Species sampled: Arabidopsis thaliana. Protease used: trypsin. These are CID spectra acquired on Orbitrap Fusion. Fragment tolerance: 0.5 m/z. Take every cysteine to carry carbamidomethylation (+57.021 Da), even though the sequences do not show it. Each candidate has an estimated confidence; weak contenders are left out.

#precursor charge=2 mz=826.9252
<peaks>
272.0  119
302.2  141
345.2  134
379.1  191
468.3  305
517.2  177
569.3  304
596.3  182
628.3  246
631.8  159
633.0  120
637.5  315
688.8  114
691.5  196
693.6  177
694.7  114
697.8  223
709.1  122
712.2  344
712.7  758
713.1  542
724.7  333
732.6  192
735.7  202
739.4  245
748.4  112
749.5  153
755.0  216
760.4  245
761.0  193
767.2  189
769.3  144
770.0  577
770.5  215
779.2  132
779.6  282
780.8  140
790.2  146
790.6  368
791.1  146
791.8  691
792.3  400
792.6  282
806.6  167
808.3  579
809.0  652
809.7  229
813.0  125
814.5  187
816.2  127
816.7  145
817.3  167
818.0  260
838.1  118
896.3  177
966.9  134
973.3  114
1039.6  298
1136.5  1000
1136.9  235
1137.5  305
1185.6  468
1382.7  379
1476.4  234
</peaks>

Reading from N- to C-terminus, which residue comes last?
Arginine [R].

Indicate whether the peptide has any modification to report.
No modification to report.

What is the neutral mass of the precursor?
Neutral mass: 1651.836 Da; formula: (m/z − 1.00728) × 2.

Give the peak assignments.
ion	m/z
y2 +PR	272.0
y4 +PV	468.3
y9	1039.6
y10 +P	1136.5
y10 2+	569.3
y11 2+ +H	637.5
b4	517.2
b10	1185.6
y5 or b5-H2O	596.3
y6-H2O or b12 2+	691.5
parent-H2O 2+	818.0

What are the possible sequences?
SYEHPSNELKPVPR - 99%

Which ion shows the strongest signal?
That's y10 at m/z 1136.5, in other words the last 10 residues (PSNELKPVPR), charge 1+.